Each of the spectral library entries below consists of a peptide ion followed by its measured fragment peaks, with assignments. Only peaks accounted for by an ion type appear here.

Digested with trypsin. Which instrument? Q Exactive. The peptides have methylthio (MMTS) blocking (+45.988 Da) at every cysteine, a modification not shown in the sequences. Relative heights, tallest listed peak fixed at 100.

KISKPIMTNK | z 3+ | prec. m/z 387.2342
84.081 <100%> imm. K-NH3
86.097 <15%> imm. L/I
101.108 <3%> a1
129.102 <70%> y1-H2O
130.086 <10%> y1-NH3
147.113 <8%> y1
225.160 <3%> b2-NH3
244.130 <4%> y2-NH3
261.156 <5%> y2
352.196 <5%> y6^2
362.203 <4%> y3
493.243 <9%> y4
703.382 <8%> y6
How sure: very strong, 99%